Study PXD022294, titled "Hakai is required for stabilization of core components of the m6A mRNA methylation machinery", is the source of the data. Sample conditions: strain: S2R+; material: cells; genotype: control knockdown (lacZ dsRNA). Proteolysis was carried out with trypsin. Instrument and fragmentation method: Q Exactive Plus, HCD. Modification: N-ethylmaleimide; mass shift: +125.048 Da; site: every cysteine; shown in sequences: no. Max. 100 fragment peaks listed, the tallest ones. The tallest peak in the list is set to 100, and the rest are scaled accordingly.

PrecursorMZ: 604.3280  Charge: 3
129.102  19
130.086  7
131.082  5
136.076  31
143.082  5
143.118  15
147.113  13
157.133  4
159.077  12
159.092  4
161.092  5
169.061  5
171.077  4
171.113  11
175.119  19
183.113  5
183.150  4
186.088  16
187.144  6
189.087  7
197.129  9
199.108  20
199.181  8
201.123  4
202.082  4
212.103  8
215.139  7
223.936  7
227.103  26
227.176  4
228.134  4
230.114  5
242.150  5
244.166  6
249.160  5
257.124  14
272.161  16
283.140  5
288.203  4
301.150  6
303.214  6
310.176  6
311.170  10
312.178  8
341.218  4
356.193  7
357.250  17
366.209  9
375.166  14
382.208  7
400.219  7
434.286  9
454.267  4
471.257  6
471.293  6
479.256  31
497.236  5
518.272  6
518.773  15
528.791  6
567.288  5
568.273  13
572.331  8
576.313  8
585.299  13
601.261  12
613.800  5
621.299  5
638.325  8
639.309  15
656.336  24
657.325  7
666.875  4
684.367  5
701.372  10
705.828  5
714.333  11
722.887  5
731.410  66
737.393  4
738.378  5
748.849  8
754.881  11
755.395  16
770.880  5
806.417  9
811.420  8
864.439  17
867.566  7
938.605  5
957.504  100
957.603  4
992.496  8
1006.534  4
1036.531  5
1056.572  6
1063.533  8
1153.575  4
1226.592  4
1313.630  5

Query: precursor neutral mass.
1809.962 Da [(m/z − 1.00728) × 3].

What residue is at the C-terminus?
Lysine, written K.

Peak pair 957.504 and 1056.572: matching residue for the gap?
The spacing of 99.068 matches valine (V), whose residue mass is 99.068.

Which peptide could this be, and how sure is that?
ANAVSAAAVVPEPYNPLK
P(correct): 99%

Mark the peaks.
- y1, 147.113
- y3, 357.250
- y4, 471.293
- y6, 731.410
- y6 2+, 366.209
- y8, 957.504
- y8 2+, 479.256
- y9, 1056.572
- y9 2+, 528.791
- b2, 186.088
- b3, 257.124
- b4, 356.193
- b7, 585.299
- b8, 656.336
- y1-H2O, 129.102
- y1-NH3, 130.086
- y4-NH3, 454.267
- b2-NH3, 169.061
- b6-NH3, 497.236
- b7-H2O, 567.288
- b7-NH3, 568.273
- b8-H2O, 638.325
- b8-NH3, 639.309
- b9-H2O, 737.393
- b9-NH3, 738.378
- internal SA-CO, 131.082
- internal AA, 143.082
- internal AV-CO, 143.118
- internal SA, 159.077
- internal AV, 171.113
- internal VP, 197.129
- internal PE-CO, 199.108
- internal NP, 212.103
- internal PE, 227.103
- internal SAA, 230.114
- internal AAV, 242.150
- internal SAAA, 301.150
- internal AAVV, 341.218
- internal PYN, 375.166
- internal PEPYN, 601.261
- imm(Y), 136.076